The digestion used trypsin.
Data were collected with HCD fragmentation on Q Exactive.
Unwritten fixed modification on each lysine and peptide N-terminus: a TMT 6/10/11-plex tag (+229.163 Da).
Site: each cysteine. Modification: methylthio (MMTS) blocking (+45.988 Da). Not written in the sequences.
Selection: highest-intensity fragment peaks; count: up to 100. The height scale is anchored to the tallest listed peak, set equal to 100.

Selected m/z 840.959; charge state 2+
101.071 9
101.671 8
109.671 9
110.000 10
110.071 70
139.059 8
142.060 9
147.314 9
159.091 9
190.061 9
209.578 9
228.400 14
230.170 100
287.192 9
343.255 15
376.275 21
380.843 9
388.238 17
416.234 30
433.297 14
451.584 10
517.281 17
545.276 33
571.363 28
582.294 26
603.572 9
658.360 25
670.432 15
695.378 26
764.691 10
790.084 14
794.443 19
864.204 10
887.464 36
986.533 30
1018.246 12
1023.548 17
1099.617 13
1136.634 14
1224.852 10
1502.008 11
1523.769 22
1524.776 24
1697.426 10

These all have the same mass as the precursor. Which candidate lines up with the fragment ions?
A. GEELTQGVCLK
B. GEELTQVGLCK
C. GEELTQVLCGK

It is C, GEELTQVLCGK.

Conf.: confident
Assignments: 101.071 immonium Q, 230.170 cleaved tag, 287.192 b1, 376.275 y1, 388.238 a2, 416.234 b2, 433.297 y2, 517.281 a3, 545.276 b3, 582.294 y3, 658.360 b4, 695.378 y4, 794.443 y5, 887.464 b6, 986.533 b7, 1023.548 y7, 1099.617 b8, 1136.634 y8